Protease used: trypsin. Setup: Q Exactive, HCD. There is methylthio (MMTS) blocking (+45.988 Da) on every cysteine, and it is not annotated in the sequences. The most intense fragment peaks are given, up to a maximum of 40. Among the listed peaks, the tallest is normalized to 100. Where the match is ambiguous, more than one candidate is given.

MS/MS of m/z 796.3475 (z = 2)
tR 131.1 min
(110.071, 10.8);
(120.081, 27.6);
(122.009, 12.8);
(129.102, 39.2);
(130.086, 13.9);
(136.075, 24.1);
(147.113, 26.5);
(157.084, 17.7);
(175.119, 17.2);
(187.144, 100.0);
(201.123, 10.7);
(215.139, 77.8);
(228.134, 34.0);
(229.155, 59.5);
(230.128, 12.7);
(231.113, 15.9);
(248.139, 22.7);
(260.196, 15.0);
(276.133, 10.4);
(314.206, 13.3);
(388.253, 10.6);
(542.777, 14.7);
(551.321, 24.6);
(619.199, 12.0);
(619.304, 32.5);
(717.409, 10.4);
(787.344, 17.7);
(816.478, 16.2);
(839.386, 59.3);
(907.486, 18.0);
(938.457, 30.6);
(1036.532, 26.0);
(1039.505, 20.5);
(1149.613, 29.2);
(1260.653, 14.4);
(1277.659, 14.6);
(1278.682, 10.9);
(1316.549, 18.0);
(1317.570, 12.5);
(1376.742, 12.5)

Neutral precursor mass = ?
Computed: 1590.680 Da. Method: (m/z − 1.00728) × 2.

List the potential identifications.
  QFCQTVGYPCVVR: 0.99

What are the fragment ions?
immonium F 120.081, immonium Y 136.075, y1 175.119, a2 248.139, b2 276.133, y5 619.304, p-H2O 2+ 787.344, y7 839.386, y8 938.457, y9 1039.505, y11 1316.549